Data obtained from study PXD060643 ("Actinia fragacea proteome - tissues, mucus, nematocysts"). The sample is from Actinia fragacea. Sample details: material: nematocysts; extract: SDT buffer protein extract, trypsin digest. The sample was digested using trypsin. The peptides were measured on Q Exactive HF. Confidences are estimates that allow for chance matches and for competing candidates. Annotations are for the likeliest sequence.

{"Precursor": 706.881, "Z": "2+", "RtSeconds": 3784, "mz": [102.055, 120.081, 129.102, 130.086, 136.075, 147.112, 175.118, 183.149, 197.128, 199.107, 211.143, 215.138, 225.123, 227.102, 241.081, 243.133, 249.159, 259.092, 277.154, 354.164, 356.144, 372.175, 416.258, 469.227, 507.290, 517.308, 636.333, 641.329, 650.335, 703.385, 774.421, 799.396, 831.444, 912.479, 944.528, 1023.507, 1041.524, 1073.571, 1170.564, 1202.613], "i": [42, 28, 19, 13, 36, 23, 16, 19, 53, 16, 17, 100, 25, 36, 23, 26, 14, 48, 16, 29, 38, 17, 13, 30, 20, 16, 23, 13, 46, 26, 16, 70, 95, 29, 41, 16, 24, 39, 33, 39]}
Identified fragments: immonium E = 102.055, y1 = 175.118, a2 = 183.149, b2 = 211.143, internal EEL-H2O = 354.164, internal PEE = 356.144, internal EEL = 372.175, y4 = 416.258, b4 = 469.227, y5 = 517.308, y12-H2O^2+ = 641.329, y12^2+ = 650.335, y6 = 703.385, y7 = 774.421, y8 = 831.444, y9 = 944.528, y10 = 1073.571, y11 = 1202.613
Proposed peptide: LPEELGAWTAAVR
ID confidence: secure
Calculated monoisotopic mass: 1411.7460 Da | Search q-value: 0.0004 | Peptide ends: one end was not made by the enzyme | Stretches of unproven order: A10-V12